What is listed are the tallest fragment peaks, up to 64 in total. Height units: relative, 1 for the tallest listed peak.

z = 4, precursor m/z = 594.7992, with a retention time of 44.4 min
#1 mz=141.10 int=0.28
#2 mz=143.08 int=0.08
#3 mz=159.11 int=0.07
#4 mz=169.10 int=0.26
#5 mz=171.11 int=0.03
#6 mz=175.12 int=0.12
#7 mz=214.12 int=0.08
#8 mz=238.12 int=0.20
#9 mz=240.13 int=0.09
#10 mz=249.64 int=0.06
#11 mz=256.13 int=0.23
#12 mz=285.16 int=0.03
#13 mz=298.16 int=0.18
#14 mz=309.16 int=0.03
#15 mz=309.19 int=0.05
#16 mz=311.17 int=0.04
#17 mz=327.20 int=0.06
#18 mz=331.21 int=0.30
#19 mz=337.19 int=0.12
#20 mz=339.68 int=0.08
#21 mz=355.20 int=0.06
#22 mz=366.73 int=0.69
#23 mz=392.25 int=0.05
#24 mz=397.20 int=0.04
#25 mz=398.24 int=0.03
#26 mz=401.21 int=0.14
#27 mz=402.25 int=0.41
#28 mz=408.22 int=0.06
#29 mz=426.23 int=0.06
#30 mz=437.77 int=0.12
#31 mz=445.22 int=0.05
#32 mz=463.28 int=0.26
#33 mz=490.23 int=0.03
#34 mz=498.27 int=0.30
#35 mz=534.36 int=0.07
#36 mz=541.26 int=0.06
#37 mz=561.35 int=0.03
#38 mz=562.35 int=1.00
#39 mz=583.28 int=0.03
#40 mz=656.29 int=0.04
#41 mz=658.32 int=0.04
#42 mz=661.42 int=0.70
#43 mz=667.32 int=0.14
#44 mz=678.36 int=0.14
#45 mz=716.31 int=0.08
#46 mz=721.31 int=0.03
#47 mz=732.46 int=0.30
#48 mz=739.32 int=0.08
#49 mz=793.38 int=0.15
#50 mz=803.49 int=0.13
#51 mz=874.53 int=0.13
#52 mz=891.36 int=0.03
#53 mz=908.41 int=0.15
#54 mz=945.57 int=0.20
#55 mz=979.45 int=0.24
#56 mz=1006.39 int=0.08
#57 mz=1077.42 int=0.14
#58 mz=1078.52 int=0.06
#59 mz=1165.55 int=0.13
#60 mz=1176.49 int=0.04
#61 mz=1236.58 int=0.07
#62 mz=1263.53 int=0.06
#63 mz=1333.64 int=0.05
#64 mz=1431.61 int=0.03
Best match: [TMTpro]-SAVVAAAAPASVADDT[Phospho]PPPER
Estimated probability: 0.99
Next best: none found
Chemical formula: C93[13C]7H164N25[15N]2O37P | Theoretical neutral mass: 2375.1695 Da | Error: -0.7 ppm | Share of listed intensity explained: 76% | Backbone bonds with an ion: 17 of 20 | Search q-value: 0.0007 | Protein: CXXC-type zinc finger protein 5 (CXXC5, Q7LFL8) | Residues: 38-58 | Species: Homo sapiens | Measured neutral mass: 2375.168 Da
Ion assignments:
- 141.10: int(AP-CO)
- 143.08: int(AA)
- 169.10: int(AP)
- 171.11: int(AV)
- 175.12: y1
- 214.12: int(AAA)
- 238.12: int(PAS-H2O)
- 240.13: int(AAP)
- 249.64: y4^2+
- 256.13: int(PAS)
- 285.16: int(AAAA)
- 298.16: y5^2+
- 311.17: int(AAAP)
- 339.68: y6-H3PO4^2+
- 355.20: int(PASV)
- 392.25: b1
- 397.20: y7-H3PO4^2+
- 401.21: y3
- 426.23: int(PASVA)
- 463.28: b2
- 490.23: y9-H3PO4^2+
- 498.27: y4
- 534.36: a3
- 541.26: int(PASVAD)
- 562.35: b3
- 583.28: y11-H3PO4^2+
- 661.42: b4
- 667.32: y13-H3PO4^2+
- 678.36: y6-H3PO4
- 716.31: y13^2+
- 732.46: b5
- 793.38: y7-H3PO4
- 803.49: b6
- 874.53: b7
- 891.36: y7
- 908.41: y8-H3PO4
- 945.57: b8
- 979.45: y9-H3PO4
- 1006.39: y8
- 1077.42: y9
- 1078.52: y10-H3PO4
- 1165.55: y11-H3PO4
- 1176.49: y10
- 1236.58: y12-H3PO4
- 1263.53: y11
- 1333.64: y13-H3PO4
- 1431.61: y13

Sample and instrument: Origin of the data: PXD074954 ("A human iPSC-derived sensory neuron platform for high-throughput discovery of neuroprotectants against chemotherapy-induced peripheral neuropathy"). Origin (species): Homo sapiens. Proteolytic enzyme: trypsin. Measured on Orbitrap Ascend (HCD).